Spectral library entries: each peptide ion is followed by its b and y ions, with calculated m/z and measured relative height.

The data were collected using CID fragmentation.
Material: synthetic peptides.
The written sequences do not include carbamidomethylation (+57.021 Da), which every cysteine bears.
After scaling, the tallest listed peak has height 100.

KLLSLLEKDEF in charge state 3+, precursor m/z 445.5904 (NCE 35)
166.086 15 y1+
178.139 1 b3++
221.655 2 b4++
242.186 1 b2+
269.629 3 y4++
278.197 1 b5++
295.129 1 y2+
334.150 4 y5++
334.739 34 b6++
355.270 3 b3+
390.692 60 y6++
399.260 6 b7++
410.156 2 y3+
447.234 1 y7++
463.308 1 b8++
490.750 2 y8++
520.821 3 b9++
538.251 19 y4+
547.292 1 y9++
555.386 100 b5+
585.342 99 b10++
603.834 1 y10++
667.293 80 y5+
668.471 41 b6+
780.377 10 y6+
797.513 2 b7+
893.461 1 y7+
925.608 1 b8+
980.494 1 y8+
1040.635 1 b9+

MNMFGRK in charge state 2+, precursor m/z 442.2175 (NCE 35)
147.113 3 y1+
246.091 65 b2+
254.156 1 y4++
303.214 2 y2+
319.676 12 y5++
360.235 35 y3+
369.165 1 b6++
376.697 77 y6++
377.131 77 b3+
507.304 77 y4+
524.200 2 b4+
581.221 1 b5+
638.344 100 y5+
737.322 9 b6+
752.387 30 y6+

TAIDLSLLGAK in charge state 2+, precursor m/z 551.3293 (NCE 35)
173.092 21 b2+
286.176 12 b3+
294.689 1 y6++
351.231 1 y7++
388.255 14 y4+
401.203 21 b4+
501.340 19 y5+
514.287 18 b5+
588.372 56 y6+
601.319 6 b6+
701.456 36 y7+
714.403 6 b7+
816.483 99 y8+
827.487 13 b8+
884.509 3 b9+
929.567 100 y9+
955.546 4 b10+
1000.604 3 y10+

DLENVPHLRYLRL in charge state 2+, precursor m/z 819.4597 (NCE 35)
229.118 1 b2+
288.203 1 y2+
358.161 1 b3+
401.287 1 y3+
403.196 1 b7++
417.271 1 y6++
459.738 1 b8++
472.204 3 b4+
534.327 4 y8++
537.788 1 b9++
564.350 4 y4+
571.272 4 b5+
619.320 2 b10++
640.883 13 y10++
668.325 1 b6+
675.862 2 b11++
705.404 15 y11++
720.452 1 y5+
753.912 12 b12++
761.946 100 y12++
805.384 1 b7+
833.536 1 y6+
918.468 1 b8+
970.594 1 y7+
1067.647 2 y8+
1074.569 2 b9+
1166.716 1 y9+
1237.632 1 b10+
1280.759 1 y10+
1350.716 2 b11+
1409.801 1 y11+

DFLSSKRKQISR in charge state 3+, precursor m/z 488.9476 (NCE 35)
175.119 11 y1+
188.121 1 y3++
252.150 1 y4++
262.151 4 y2+
263.103 31 b2+
316.198 2 y5++
375.235 4 y3+
376.187 7 b3+
394.248 14 y6++
417.727 8 b7++
458.296 17 y7++
463.219 8 b4+
481.775 6 b8++
501.812 38 y8++
503.294 10 y4+
545.328 100 y9++
545.804 81 b9++
550.251 4 b5+
601.870 82 y10++
602.346 73 b10++
631.389 5 y5+
645.862 7 b11++
675.404 4 y11++
678.346 1 b6+
787.490 1 y6+
834.447 1 b7+
915.585 1 y7+
962.542 1 b8+

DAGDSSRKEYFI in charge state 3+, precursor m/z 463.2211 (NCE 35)
132.102 1 y1+
187.071 18 b2+
244.093 1 b3+
279.170 1 y2+
345.146 1 b7++
350.189 1 y5++
359.120 2 b4+
442.234 3 y3+
446.152 3 b5+
471.756 1 y7++
473.715 1 b9++
533.184 1 b6+
571.276 1 y4+
572.785 9 y9++
601.296 100 y10++
628.781 14 b11++
636.815 7 y11++
689.285 1 b7+
699.371 1 y5+
817.380 1 b8+
855.472 1 y6+
946.422 1 b9+
1029.536 1 y8+
1109.486 1 b10+
1144.563 1 y9+
1201.585 1 y10+

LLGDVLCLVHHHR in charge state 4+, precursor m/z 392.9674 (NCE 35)
156.593 1 y2++
175.119 1 y1+
225.122 1 y3++
227.175 13 b2+
266.821 1 y6+++
284.197 1 b3+
293.651 4 y4++
312.178 1 y2+
320.164 7 y7+++
343.186 8 y5++
357.859 3 y8+++
399.224 1 b4+
399.728 7 y6++
429.224 1 y10+++
448.231 100 y11+++
465.584 1 b12+++
479.743 81 y7++
485.926 29 y12+++
498.292 23 b5+
536.285 15 y8++
560.813 1 b10++
585.819 7 y9++
586.296 7 y4+
611.376 3 b6+
629.342 1 b11++
643.333 2 y10++
671.844 1 y11++
685.364 1 y5+
771.407 1 b7+
884.491 1 b8+

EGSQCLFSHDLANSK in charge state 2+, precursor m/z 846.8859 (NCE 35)
274.103 3 b3+
348.188 22 y3+
402.162 15 b4+
419.225 29 y4+
436.217 7 y8++
509.751 1 y9++
532.309 60 y5+
562.193 6 b5+
566.293 24 y10++
581.235 4 b10++
637.777 3 b11++
646.309 26 y11++
647.336 37 y6+
673.296 2 b12++
675.277 13 b6+
710.338 16 y12++
730.317 11 b13++
753.854 27 y13++
773.833 29 b14++
782.365 100 y14++
784.395 35 y7+
871.427 86 y8+
909.377 7 b8+
1018.495 76 y9+
1046.436 10 b9+
1131.579 29 y10+
1161.463 37 b10+
1274.547 29 b11+
1291.610 19 y11+
1345.584 32 b12+
1419.669 1 y12+
1459.627 10 b13+
1506.701 2 y13+
1546.659 9 b14+
1563.722 2 y14+

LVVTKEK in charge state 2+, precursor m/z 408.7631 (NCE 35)
147.113 13 y1+
213.160 25 b2+
253.153 1 y4++
271.189 1 b5++
276.155 34 y2+
302.687 8 y5++
312.228 7 b3+
352.221 10 y6++
404.250 1 y3+
413.276 1 b4+
505.298 17 y4+
541.371 49 b5+
604.366 100 y5+
670.413 9 b6+
703.435 6 y6+

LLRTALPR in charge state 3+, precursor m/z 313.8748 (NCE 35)
136.589 4 y2++
175.119 2 y1+
192.142 1 b3++
193.132 3 y3++
227.175 5 b2+
228.650 1 y4++
242.666 1 b4++
272.172 75 y2+
278.184 10 b5++
279.174 3 y5++
334.726 22 b6++
357.224 47 y6++
383.253 5 b7++
383.277 5 b3+
385.256 14 y3+
413.767 100 y7++
456.293 1 y4+
484.324 1 b4+
555.361 19 b5+
557.341 1 y5+
668.445 1 b6+

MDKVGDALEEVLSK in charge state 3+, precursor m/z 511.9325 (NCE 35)
147.113 1 y1+
174.118 1 y3++
188.088 1 b3++
223.652 1 y4++
234.145 16 y2+
247.075 5 b2+
266.133 1 b5++
288.174 1 y5++
323.647 2 b6++
347.229 12 y3+
352.695 4 y6++
359.165 7 b7++
375.170 4 b3+
409.237 20 y7++
415.707 34 b8++
444.755 4 y8++
446.297 15 y4+
474.238 7 b4+
480.229 28 b9++
502.269 9 y9++
530.780 5 y10++
531.260 5 b5+
544.750 10 b10++
575.340 41 y5+
580.314 6 y11++
594.284 8 b11++
644.361 20 y12++
646.286 6 b6+
650.826 10 b12++
694.342 6 b13++
701.875 100 y13++
704.383 93 y6+
717.324 35 b7+
817.467 7 y7+
830.408 10 b8+
888.504 1 y8+
959.450 2 b9+
1003.531 1 y9+
1060.552 1 y10+
1088.493 1 b10+
1159.620 1 y11+
1187.561 1 b11+

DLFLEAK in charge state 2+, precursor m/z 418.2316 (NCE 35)
147.113 1 y1+
218.150 4 y2+
229.118 37 b2+
230.642 1 y4++
304.176 2 y5++
347.193 5 y3+
360.718 1 y6++
376.187 13 b3+
460.277 23 y4+
489.271 2 b4+
607.345 100 y5+
618.313 3 b5+
689.350 1 b6+

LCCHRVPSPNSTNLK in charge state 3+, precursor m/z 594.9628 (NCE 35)
238.147 2 y4++
260.197 3 y2+
274.122 8 b2+
286.109 2 b4++
364.160 17 b5++
374.240 3 y3+
387.211 15 y7++
413.694 19 b6++
430.727 10 y8++
434.153 7 b3+
462.221 5 b7++
475.287 7 y4+
479.254 17 y9++
505.737 28 b8++
528.788 16 y10++
562.320 49 y5+
571.212 39 b4+
606.838 18 y11++
611.284 8 b10++
654.800 8 b11++
675.368 49 y12++
705.324 12 b12++
727.313 19 b5+
755.383 100 y13++
762.346 24 b13++
773.415 26 y7+
818.888 49 b14++
826.381 30 b6+
860.447 11 y8+
923.434 2 b7+
957.500 25 y9+
1010.466 4 b8+
1056.568 3 y10+
1107.519 1 b9+
1212.670 1 y11+
1221.562 1 b10+
1509.759 1 y13+
1523.684 1 b13+